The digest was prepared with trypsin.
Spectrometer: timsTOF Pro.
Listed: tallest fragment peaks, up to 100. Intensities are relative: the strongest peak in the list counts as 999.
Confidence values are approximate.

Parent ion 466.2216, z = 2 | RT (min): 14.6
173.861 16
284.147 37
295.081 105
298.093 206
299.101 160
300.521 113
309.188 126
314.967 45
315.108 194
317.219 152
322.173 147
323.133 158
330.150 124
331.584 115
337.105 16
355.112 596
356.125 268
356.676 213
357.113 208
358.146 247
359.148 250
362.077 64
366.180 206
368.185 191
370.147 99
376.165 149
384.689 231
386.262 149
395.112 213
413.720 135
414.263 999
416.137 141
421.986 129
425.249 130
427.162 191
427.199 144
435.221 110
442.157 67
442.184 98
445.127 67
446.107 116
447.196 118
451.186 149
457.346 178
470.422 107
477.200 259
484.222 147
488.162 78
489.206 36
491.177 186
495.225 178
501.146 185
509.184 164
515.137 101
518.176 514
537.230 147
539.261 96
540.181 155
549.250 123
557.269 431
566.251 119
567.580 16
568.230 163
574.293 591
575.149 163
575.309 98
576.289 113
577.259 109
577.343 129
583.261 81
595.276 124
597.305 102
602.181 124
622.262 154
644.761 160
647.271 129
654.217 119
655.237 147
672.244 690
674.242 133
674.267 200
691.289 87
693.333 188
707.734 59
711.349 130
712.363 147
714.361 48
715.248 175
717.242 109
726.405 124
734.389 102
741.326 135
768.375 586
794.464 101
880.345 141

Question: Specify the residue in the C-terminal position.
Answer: Residue: lysine (K).

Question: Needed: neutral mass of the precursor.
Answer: 930.429 Da = 2 × (m/z − 1.00728).

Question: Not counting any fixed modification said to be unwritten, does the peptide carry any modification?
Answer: Yes, this peptide carries carbamidomethylation on C4.

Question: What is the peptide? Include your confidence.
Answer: YGHC[Carbamidomethyl]PGLK
Confidence: 99%

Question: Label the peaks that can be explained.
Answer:
* 317.219 = y3
* 414.263 = y4
* 574.293 = y5
* 711.349 = y6
* 768.375 = y7
* 384.689 = y7^2
* 358.146 = b3
* 518.176 = b4
* 672.244 = b6
* 557.269 = y5-NH3
* 330.150 = a3
* 315.108 = internal C[Carbamidomethyl]PG
* 355.112 = internal GHC[Carbamidomethyl]